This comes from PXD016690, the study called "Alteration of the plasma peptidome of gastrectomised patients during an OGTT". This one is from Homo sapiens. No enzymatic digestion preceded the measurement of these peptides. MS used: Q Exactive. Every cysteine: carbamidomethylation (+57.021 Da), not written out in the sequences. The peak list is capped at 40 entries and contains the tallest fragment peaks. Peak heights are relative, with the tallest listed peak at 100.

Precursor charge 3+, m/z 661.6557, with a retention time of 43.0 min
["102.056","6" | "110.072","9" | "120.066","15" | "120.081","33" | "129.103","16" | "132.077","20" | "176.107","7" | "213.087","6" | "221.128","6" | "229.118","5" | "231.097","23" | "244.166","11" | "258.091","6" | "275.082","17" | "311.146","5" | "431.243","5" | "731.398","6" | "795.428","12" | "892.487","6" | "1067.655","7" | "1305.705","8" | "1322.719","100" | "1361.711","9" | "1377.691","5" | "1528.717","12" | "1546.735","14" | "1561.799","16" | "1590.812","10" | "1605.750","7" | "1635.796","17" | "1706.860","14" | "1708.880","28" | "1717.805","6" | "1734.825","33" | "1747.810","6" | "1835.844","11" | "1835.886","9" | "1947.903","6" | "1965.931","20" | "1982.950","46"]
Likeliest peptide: NCFAIRHFENKFAVET (confidence 90%)
PTMs: only the fixed ones
Formula: C89H131N25O25S
Calculated mass: 1981.9469 Da
Backbone bonds with an ion: 6 of 15
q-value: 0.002
Species: Homo sapiens
Measured neutral mass: 1981.945 Da
Annotated peaks:
["102.056","6" (y1-H2O) | "110.072","9" (imm. H) | "120.066","15" (y1) | "120.081","33" (imm. F) | "129.103","16" (unknown) | "132.077","20" (unknown) | "176.107","7" (unknown) | "213.087","6" (unknown) | "221.128","6" (unknown) | "229.118","5" (unknown) | "231.097","23" (y2-H2O) | "244.166","11" (unknown) | "258.091","6" (unknown) | "275.082","17" (b2) | "311.146","5" (unknown) | "431.243","5" (unknown) | "731.398","6" (unknown) | "795.428","12" (unknown) | "892.487","6" (unknown) | "1067.655","7" (unknown) | "1305.705","8" (unknown) | "1322.719","100" (unknown) | "1361.711","9" (unknown) | "1377.691","5" (y11) | "1528.717","12" (unknown) | "1546.735","14" (b12-H2O) | "1561.799","16" (y13) | "1590.812","10" (unknown) | "1605.750","7" (unknown) | "1635.796","17" (b13) | "1706.860","14" (a14) | "1708.880","28" (y14) | "1717.805","6" (b14-NH3) | "1734.825","33" (b14) | "1747.810","6" (unknown) | "1835.844","11" (unknown) | "1835.886","9" (unknown) | "1947.903","6" (unknown) | "1965.931","20" (unknown) | "1982.950","46" (prec)]